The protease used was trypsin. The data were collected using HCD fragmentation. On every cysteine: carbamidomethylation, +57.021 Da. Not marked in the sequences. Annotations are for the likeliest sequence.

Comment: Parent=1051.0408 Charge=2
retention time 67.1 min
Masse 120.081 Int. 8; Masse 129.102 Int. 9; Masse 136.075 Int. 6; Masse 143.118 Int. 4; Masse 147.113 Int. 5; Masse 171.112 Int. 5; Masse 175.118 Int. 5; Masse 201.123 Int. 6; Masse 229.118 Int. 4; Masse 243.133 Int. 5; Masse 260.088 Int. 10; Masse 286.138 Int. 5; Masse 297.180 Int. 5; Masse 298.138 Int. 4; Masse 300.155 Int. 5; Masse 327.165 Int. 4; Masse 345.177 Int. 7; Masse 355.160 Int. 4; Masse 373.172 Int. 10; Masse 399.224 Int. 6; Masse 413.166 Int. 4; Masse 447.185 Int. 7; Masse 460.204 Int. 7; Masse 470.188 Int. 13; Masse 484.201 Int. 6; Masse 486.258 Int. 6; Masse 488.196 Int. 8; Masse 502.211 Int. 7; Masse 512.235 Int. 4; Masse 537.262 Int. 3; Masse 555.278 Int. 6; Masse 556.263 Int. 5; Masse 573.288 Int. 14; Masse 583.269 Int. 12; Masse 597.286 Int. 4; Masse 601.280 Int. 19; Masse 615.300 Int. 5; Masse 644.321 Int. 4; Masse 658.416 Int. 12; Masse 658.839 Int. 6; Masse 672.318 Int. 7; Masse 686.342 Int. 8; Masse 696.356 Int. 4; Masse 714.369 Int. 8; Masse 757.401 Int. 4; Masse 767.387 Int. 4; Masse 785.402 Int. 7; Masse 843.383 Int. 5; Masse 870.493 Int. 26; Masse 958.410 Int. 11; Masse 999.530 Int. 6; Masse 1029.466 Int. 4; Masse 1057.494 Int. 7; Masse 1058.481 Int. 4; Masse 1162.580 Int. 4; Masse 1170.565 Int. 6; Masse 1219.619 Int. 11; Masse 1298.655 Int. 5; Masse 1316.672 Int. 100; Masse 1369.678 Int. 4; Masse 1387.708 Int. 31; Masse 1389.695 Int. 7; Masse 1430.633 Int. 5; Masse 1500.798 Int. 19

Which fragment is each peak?
mz,ion
129.102,y1-H2O
136.075,immonium Y
143.118,int. GI-CO
147.113,y1
171.112,int. GI
201.123,a2
229.118,b2
260.088,int. SDG
286.138,int. DGI
298.138,b3-H2O
300.155,int. DAL
373.172,int. SDGI
399.224,int. DGII
413.166,b4-H2O
447.185,int. PGYE
460.204,a5
470.188,b5-H2O
488.196,b5
512.235,int. PDALD
573.288,y10-NH3++
583.269,b6-H2O
601.280,b6
658.416,y6
658.839,y12++
696.356,b7-H2O
714.369,b7
767.387,b8-H2O
785.402,b8
870.493,y8
999.530,y9
1219.619,y11
1298.655,y12-H2O
1316.672,y12
1387.708,y13
1500.798,y14

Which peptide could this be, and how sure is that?
EVSDGIIAPGYEPDALDVLK
Probability: 99%

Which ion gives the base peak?
It is y12 at m/z 1316.672: the last 12 residues (PGYEPDALDVLK), charge 1+.

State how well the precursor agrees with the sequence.
The calculated m/z is 1051.0386, so the error is +2.1 ppm.

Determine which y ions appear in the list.
y1, y6, y8, y9, y11, y12, y13 and y14.